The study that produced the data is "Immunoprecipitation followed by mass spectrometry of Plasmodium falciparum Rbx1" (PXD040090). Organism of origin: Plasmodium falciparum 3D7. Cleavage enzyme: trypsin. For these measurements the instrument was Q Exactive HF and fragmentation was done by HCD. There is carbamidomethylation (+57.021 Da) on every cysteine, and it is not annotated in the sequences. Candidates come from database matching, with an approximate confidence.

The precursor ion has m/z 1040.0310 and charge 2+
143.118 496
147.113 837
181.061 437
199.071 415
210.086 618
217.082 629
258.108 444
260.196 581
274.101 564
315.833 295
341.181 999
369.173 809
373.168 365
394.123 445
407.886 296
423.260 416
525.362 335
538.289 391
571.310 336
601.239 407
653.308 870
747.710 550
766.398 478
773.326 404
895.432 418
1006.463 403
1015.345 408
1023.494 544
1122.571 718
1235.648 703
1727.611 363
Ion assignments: 147.113 = y1 | 199.071 = b2-H2O | 217.082 = b2 | 258.108 = QE internal | 260.196 = y2 | 274.101 = b3 | 369.173 = b4-H2O | 394.123 = DDY internal | 423.260 = y3 | 538.289 = y4 | 653.308 = y5 | 766.398 = y6 | 895.432 = y7 | 1006.463 = y8-NH3 | 1023.494 = y8 | 1122.571 = y9 | 1235.648 = y10
Candidates:
  ESGIDTQLLVQEIDDYLK [0.99]
Modified residues: none
Calculated monoisotopic mass: 2078.0419 Da
Intensity explained: 61%
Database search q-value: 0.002
Protein match: Chaperone protein ClpB1 (PF3D7_0816600, Q8IB03)
Position in protein: 203-220
Neutral mass: 2078.047 Da
Residues whose order the peaks leave open: E1-S2, I4-L8